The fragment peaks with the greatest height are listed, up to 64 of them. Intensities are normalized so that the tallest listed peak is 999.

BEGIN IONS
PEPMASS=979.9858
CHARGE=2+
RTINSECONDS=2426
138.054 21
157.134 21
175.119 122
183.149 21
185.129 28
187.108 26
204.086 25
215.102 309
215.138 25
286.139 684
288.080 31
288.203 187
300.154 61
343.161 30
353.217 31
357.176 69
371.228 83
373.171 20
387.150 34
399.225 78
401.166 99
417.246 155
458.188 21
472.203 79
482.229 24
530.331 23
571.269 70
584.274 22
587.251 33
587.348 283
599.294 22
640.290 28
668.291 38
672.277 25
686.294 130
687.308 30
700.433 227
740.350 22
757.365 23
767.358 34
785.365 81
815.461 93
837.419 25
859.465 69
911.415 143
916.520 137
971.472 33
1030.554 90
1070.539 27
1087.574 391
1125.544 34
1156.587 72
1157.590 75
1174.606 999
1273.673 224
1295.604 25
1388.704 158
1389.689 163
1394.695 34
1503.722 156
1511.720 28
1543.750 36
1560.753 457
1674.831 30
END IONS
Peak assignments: 175.119: y1 +R, 288.203: y2 +I, 417.246: y3 +E, 530.331: y4 +L, 587.348: y5 +G, 700.433: y6 +L, 815.461: y7 +D, 916.520: y8 +T, 1030.554: y9 +N, 1087.574: y10 +G, 1174.606: y11 +S, 1273.673: y12 +V, 1388.704: y13 +D, 1503.722: y14 +D, 1560.753: y15 +G, 837.419: y16²⁺ +L, 215.102: b2 +VD, 286.139: b3 +A, 399.225: b4 +L, 571.269: b6 +GD, 686.294: b7 +D, 785.365: b8 +V, 1070.539: y10-NH3, 1156.587: y11-H2O, 1157.590: y11-NH3, 668.291: b7-H2O, 767.358: b8-H2O, 911.415: b10-H2O, 187.108: a2, 371.228: a4, 971.472: precursor-NH3²⁺, 157.134: int(AL-CO), 185.129: int(AL), 288.080: int(GDD), 300.154: int(DAL), 357.176: int(DALG), 387.150: int(GDDV), 401.166: int(LGDD)
Best candidate: VDALGDDVSGNTDLGLEIR
Certainty: firm, 99%
Mods: none
Elemental formula: C81H135N23O33
Theoretical neutral mass: 1957.9593 Da
Intensity explained: 87%
Backbone bonds with an ion: 17 of 18
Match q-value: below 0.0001
Species: Nezara viridula
Residues whose order the peaks leave open: V1-D2

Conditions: organism=Nezara viridula. The enzyme used for digestion was trypsin. Instrument | Q Exactive Plus.